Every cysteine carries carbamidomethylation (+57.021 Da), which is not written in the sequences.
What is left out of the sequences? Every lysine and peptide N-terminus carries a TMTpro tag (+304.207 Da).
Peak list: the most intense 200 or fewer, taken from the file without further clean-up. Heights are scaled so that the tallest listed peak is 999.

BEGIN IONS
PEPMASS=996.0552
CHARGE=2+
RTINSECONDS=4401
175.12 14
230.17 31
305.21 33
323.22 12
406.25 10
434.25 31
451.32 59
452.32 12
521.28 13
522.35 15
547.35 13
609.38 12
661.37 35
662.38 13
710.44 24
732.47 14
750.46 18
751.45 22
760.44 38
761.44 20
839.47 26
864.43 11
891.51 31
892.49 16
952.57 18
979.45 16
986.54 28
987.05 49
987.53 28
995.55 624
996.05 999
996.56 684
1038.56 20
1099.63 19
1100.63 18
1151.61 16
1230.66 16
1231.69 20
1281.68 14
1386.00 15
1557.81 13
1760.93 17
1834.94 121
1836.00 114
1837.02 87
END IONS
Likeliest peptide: ELNVMFIETSAK picked at isotope +1, fairly high
Modifications: only the fixed ones | Molecular formula: C77[13C]14H150N16[15N]4O26S | Backbone bonds with an ion: 11 of 11 | Observed mass: 1990.096 Da (M+1 peak) | Order taken from the database: none
Peak identities: y1+ = 451.32, precursor-NH3++ = 987.05, b4+ = 760.44, b3+ = 661.37, b1+ = 434.25, precursor-H2O++ = 986.54, y5+ = 839.47, y4+ = 710.44, b4+ isotope = 761.44, b6+ = 1038.56, y7+ = 1099.63, y7+ isotope = 1100.63, y6+ = 952.57, y8+ = 1230.66, y2+ = 522.35, b3+ isotope = 662.38, b2+ = 547.35, y3+ = 609.38, y1+ isotope = 452.32, a1+ = 406.25

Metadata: The study covers Homo sapiens and Bos taurus. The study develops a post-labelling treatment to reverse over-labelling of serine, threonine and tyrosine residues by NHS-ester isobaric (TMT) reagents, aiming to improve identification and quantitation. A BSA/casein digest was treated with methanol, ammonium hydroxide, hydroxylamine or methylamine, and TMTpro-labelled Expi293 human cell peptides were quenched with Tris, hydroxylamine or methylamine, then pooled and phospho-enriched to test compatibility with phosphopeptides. Tryptic digests labelled with TMTpro, quenched/treated with Tris, hydroxylamine or methylamine (or methanol, ammonium hydroxide for protein mix, 3 h); channels pooled and phosphopeptides enriched with magnetic Zr IMAC beads; LC-MS/MS on Orbitrap Ascend. The proteins were cleaved with trypsin. Data were collected with HCD fragmentation on Orbitrap Ascend.